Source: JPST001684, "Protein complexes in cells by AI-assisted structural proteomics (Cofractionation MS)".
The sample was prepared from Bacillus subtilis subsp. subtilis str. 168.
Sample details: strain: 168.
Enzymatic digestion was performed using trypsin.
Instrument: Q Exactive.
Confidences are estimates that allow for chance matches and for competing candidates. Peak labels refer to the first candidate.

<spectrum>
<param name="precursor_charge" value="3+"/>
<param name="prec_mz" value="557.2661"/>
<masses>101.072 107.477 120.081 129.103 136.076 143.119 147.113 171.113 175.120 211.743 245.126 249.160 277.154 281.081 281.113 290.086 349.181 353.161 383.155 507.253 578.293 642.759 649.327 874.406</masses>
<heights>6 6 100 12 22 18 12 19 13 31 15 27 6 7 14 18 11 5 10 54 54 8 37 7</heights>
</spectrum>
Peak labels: 101.07 imm(Q) | 120.08 imm(F) | 143.12 a2 | 171.11 b2 | 175.12 y1 | 245.13 y2-NH3 | 349.18 y3 | 507.25 y5 | 578.29 y6 | 649.33 y7 | 874.41 b8
Ranking:
1. VALSEMQDFAAGTSSR: 0.90
Mods: none
Calculated monoisotopic mass: 1668.7777 Da
From protein: Aerobic glycerol-3-phosphate dehydrogenase (glpD, P18158)
Position in protein: 48-63
Organism: Bacillus subtilis
Observed mass: 1668.776 Da
Order not shown by the fragments: V1-A2, L3-D8, G12-T13